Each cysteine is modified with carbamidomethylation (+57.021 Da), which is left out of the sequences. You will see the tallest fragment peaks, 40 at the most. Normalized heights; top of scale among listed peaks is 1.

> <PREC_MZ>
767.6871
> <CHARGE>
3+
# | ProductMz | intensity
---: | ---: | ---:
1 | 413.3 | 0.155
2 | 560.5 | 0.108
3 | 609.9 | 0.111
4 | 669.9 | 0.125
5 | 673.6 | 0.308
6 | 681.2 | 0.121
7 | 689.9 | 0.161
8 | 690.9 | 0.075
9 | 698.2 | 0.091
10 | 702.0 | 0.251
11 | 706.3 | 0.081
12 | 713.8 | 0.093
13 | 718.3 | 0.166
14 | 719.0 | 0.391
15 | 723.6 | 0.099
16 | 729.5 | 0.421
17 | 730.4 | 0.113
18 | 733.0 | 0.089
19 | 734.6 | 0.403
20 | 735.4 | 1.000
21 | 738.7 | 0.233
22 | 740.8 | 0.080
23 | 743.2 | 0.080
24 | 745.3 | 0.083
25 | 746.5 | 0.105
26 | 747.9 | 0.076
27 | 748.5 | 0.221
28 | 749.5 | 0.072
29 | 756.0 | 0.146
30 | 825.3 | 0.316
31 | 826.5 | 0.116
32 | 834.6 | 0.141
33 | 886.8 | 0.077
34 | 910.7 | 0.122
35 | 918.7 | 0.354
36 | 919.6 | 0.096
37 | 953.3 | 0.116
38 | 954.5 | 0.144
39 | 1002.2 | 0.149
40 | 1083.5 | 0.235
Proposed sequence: ANLS[+79.9663]PAGDKANVEEPM[+15.9949]VYATK (very strong)
Modified residues: phosphorylation on S4 and oxidation on M16
Elemental formula: C95H154N25O37PS
Mass error: -0.0 ppm
Intensity explained: 47%
Measured neutral mass: 2300.039 Da
Explained peaks: y7(2+) at 413.3 | b11(2+) at 560.5 | b12(2+) at 609.9 | b14-H3PO4(2+) at 689.9 | y19(3+) at 706.3 | prec-H3PO4(3+) at 735.4 | y13(2+) at 748.5 | y7 at 825.3 | y7 M+1 at 826.5 | y15(2+) at 834.6 | b17(2+) at 910.7 | y17(2+) at 918.7 | y8 at 954.5 | y18(2+) at 1002.2 | y9 at 1083.5

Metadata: The sample analysed here came from Arabidopsis thaliana. Recorded for this sample: material: guard cell protoplasts; extract: phosphopeptide enrichment (HAMMOC titania). The protease here was trypsin. What were the spectra measured on? LTQ Orbitrap. Fragment masses are of low resolution, good to about 0.5 m/z.